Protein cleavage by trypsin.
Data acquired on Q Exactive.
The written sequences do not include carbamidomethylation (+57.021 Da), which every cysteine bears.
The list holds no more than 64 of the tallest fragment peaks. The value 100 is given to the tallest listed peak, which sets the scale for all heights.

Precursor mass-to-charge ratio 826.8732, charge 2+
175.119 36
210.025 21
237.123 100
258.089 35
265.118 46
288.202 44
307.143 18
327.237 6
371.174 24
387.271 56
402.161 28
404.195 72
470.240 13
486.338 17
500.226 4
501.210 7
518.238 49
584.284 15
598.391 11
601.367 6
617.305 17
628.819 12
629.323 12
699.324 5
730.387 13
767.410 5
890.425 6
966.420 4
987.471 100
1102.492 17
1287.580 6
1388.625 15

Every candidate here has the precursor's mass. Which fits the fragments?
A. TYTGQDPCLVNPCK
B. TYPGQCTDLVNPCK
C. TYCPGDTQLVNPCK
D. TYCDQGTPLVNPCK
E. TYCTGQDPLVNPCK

Choose A, TYTGQDPCLVNPCK. Matched fragment ions of the b and y series: 11 for A, 7 for B, 7 for C, 7 for D and 7 for E.

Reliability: almost certain
Ion assignments: 237.12: a2; 258.09: int. PC; 265.12: b2; 307.14: y2; 371.17: int. PCL; 402.16: int. TGQD; 404.20: y3; 470.24: int. PCLV; 500.23: y4-18; 501.21: y4-17; 518.24: y4; 584.28: int. PCLVN; 617.31: y5; 730.39: y6; 890.43: y7; 987.47: y8; 1102.49: y9; 1287.58: y11; 1388.63: y12